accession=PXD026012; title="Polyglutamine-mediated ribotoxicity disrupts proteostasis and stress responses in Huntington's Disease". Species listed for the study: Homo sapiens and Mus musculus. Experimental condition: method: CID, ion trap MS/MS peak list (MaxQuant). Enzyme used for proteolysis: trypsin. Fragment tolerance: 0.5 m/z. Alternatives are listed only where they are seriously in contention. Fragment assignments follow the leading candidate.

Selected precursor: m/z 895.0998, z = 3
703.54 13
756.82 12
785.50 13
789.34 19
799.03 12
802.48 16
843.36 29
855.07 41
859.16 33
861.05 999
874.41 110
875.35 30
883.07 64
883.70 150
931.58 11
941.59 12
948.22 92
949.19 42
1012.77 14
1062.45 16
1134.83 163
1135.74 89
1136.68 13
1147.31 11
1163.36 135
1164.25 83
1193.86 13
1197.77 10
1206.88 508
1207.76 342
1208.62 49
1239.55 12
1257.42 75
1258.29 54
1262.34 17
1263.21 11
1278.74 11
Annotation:
- 948.22: y16++
- 1134.83: y19++
- 1163.36: y20++
- 1206.88: y21++
- 1257.42: y22++
Matches:
* (cam)-ITSGPFEPDLYKSEMEVQDAELK [medium]